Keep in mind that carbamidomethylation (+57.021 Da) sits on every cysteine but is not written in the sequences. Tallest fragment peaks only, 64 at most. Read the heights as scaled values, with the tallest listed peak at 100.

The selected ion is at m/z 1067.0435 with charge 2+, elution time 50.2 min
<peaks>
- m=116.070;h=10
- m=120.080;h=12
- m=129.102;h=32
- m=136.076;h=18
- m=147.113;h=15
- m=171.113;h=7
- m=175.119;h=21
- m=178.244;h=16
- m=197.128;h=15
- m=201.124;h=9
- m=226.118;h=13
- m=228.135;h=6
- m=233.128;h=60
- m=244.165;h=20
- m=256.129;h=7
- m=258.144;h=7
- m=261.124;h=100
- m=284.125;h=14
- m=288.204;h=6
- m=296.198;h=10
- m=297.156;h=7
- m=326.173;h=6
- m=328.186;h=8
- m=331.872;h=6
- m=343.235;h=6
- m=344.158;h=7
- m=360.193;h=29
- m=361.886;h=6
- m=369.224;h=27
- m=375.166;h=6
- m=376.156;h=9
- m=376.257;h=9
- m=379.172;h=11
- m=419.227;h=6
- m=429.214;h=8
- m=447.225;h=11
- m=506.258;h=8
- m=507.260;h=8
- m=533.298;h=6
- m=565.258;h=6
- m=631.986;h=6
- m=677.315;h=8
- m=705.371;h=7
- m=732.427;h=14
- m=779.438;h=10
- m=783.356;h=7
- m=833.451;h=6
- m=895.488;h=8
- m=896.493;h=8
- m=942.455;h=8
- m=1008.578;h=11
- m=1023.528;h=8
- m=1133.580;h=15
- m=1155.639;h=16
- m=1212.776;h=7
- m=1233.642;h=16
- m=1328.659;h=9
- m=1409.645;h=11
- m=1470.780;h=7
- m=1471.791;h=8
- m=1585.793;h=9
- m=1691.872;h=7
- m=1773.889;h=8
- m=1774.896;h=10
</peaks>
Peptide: (+26)-YAVSTDSDIFLYNLETKK, 85%
Calculated mass: 2132.0678 Da; Bonds covered: 11 of 17; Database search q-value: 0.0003; Residues the ladder does not order: Y1-A2, S7-I9, N13-E15, T16-K17
Fragment assignments:
147.113  y1
376.257  y3
732.427  y6
895.488  y7
1008.578  y8
1155.639  y9
1470.780  y12
1585.793  y13
1773.889  y15
261.124  b2
360.193  b3
447.225  b4
129.102  y1-H2O
429.214  b4-H2O
233.128  a2
419.227  a4
171.113  int(AV)
228.135  int(NL)
258.144  int(AVS)
120.080  imm(F)
136.076  imm(Y)
896.493  y7 isotope
1471.791  y12 isotope
1774.896  y15 isotope

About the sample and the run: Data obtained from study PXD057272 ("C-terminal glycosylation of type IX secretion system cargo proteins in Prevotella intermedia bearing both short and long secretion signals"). Organism: Prevotella intermedia ATCC 25611 = DSM 20706. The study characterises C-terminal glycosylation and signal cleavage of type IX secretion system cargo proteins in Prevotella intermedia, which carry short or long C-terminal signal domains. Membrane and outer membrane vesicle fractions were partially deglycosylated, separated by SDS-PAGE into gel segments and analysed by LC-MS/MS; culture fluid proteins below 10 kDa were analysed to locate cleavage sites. Protease for the digest: trypsin. Instrument | Orbitrap Fusion Lumos.